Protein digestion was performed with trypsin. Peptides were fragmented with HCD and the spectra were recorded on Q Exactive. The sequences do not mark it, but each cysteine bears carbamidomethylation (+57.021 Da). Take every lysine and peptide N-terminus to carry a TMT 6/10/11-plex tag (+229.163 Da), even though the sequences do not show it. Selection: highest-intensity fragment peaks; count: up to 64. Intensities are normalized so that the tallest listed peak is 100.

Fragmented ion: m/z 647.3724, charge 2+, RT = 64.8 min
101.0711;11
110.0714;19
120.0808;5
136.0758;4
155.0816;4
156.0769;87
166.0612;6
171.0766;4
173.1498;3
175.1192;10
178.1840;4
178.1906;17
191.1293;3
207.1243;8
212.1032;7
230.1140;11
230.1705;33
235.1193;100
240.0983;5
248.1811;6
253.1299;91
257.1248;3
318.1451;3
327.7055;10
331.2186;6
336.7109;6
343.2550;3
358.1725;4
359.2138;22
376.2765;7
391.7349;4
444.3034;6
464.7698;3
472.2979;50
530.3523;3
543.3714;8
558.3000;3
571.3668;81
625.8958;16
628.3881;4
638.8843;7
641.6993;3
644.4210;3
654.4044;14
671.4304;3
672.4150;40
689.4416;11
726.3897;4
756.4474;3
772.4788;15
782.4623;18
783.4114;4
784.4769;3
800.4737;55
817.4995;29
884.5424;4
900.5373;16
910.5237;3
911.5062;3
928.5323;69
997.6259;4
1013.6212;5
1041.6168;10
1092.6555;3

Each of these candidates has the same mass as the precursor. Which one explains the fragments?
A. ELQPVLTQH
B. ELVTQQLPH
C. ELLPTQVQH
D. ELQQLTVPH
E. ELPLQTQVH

The answer is B, ELVTQQLPH. How many b and y ions match? 3 for A, 9 for B, 3 for C, 5 for D and 3 for E.

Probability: 0.99
Ion assignments:
| m/z | ion |
|---|---|
| 156.0769 | y1 |
| 253.1299 | y2 |
| 359.2138 | b1 |
| 472.2979 | b2 |
| 571.3668 | b3 |
| 672.4150 | b4 |
| 800.4737 | b5 |
| 928.5323 | b6 |
| 1041.6168 | b7 |
| 235.1193 | y2-H2O |
| 654.4044 | b4-H2O |
| 782.4623 | b5-H2O |
| 910.5237 | b6-H2O |
| 911.5062 | b6-NH3 |
| 331.2186 | a1 |
| 444.3034 | a2 |
| 543.3714 | a3 |
| 644.4210 | a4 |
| 772.4788 | a5 |
| 900.5373 | a6 |
| 1013.6212 | a7 |
| 212.1032 | int(TQ-H2O) |
| 230.1140 | int(TQ) |
| 257.1248 | int(QQ) |
| 358.1725 | int(TQQ) |
| 101.0711 | imm. Q |
| 110.0714 | imm. H |
| 230.1705 | intact tag |